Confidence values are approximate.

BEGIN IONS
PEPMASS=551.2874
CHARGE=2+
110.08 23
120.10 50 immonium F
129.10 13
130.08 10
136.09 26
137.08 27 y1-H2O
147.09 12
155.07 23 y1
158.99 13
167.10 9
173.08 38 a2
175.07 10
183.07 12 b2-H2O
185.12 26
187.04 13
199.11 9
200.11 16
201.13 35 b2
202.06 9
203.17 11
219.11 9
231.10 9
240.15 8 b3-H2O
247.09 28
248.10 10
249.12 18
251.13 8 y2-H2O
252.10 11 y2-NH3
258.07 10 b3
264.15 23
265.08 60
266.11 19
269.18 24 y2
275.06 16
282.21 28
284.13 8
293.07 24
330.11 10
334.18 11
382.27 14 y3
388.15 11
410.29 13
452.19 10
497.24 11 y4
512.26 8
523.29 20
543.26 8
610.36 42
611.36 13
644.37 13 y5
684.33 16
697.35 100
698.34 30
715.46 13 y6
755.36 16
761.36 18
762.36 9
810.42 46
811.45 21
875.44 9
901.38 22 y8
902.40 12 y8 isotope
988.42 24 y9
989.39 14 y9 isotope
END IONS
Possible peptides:
#1 LSGEAFDINK(+8), probability 0.99
PTMs: a heavy SILAC label on K10; Elemental formula: C42[13C]6H76N10[15N]2O17; Share of listed intensity explained: 30%; Bond coverage: 9 of 9; Species: Homo sapiens; Measured neutral mass: 1100.560 Da

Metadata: Organism(s): Homo sapiens. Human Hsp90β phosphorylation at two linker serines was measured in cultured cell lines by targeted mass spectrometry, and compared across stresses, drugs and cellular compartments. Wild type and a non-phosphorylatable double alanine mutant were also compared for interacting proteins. The measurements were made on Orbitrap Fusion. Fragment tolerance: 0.5 m/z.